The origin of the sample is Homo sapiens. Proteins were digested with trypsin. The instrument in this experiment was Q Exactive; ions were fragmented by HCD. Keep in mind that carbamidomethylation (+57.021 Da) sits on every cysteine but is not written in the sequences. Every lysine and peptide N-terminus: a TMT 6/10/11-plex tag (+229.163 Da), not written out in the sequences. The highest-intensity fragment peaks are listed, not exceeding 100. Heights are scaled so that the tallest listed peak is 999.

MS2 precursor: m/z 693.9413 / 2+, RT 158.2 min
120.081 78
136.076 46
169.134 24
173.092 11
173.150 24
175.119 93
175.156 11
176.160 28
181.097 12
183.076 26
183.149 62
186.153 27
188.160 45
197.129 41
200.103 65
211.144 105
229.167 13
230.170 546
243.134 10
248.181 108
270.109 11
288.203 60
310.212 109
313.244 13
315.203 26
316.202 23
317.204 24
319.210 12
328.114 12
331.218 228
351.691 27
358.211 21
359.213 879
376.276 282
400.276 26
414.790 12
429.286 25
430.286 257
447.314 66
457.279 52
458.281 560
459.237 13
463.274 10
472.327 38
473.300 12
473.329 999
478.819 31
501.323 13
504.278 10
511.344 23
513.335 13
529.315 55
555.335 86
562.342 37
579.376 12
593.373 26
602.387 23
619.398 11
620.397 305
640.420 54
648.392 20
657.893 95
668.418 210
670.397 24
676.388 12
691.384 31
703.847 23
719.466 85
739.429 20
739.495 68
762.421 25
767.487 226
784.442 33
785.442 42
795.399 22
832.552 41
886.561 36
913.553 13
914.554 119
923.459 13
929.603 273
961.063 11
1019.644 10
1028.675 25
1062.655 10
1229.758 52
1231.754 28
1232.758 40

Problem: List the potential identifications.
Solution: EVPLVFPK (prob. 0.99)

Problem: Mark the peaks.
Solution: y1 +K = 376.276, y2 +P = 473.329, y3 +F = 620.397, y4 +V = 719.466, y5 +L = 832.552, y6 +P = 929.603, y7 +V = 1028.675, b1 +E = 359.213, b2 +V = 458.281, b3 +P = 555.335, b4 +L = 668.418, b5 +V = 767.487, b6 +F = 914.554, y3-H2O = 602.387, a1 = 331.218, a2 = 430.286, a4 = 640.420, a5 = 739.495, a6 = 886.561, VP-CO internal = 169.134, PL-CO internal = 183.149, VP internal = 197.129, PL internal = 211.144, VPL internal = 310.212, PLVF internal = 457.279, immonium F = 120.081, whole tag = 230.170

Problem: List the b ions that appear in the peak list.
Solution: b1, b2, b3, b4, b5 and b6.

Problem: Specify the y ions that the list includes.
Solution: y1, y2, y3, y4, y5, y6 and y7.

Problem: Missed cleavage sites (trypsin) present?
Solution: Missed sites: 0.

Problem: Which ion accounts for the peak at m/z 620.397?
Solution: The peak at m/z 620.397 comes from y3, that is, the last 3 residues (FPK), charge 1+.